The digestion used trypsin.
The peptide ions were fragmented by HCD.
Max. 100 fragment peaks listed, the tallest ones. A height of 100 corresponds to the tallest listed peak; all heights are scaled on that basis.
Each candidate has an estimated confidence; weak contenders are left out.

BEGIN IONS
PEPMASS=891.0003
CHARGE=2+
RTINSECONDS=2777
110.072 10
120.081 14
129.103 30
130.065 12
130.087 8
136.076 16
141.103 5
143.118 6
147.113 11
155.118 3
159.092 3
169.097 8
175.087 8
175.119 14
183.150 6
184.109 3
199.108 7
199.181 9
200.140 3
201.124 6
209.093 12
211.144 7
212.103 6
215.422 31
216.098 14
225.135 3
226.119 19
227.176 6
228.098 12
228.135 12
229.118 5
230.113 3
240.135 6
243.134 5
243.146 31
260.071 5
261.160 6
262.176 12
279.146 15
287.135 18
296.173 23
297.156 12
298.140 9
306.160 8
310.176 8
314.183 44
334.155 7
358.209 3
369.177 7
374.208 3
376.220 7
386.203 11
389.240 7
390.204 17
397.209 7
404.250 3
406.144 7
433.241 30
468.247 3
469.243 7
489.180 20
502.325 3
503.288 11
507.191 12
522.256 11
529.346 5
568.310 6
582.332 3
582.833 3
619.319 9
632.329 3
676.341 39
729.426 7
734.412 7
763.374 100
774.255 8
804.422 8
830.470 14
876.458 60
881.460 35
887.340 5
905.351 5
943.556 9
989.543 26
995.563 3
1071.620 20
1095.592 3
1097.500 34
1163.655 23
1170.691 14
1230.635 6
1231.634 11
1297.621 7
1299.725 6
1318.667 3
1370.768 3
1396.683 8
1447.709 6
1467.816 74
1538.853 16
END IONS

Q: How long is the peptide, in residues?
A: A total of 16 residues.

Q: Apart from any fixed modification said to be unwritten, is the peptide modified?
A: No reportable modification.

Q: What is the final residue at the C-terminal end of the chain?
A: Arginine, R.

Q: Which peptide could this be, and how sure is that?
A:
* NKAPAEVQITAEQLLR, 0.99

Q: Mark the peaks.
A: 175.12: y1, 529.35: y4, 729.43: y6, 830.47: y7, 943.56: y8, 1071.62: y9, 1170.69: y10, 1299.73: y11, 1370.77: y12, 1467.82: y13, 734.41: y13 2+, 1538.85: y14, 243.15: b2, 314.18: b3, 225.14: b2-H2O, 226.12: b2-NH3, 296.17: b3-H2O, 297.16: b3-NH3, 240.14: int APA, 298.14: int PAE, 369.18: int APAE, 397.21: int PAEV

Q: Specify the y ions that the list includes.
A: y1, y4, y6, y7, y8, y9, y10, y11, y12, y13 and y14.

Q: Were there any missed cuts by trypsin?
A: Missed cleavage count: 1; located after K2.

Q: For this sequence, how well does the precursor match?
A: The m/z calculates to 890.9994, so the error is +1.0 ppm.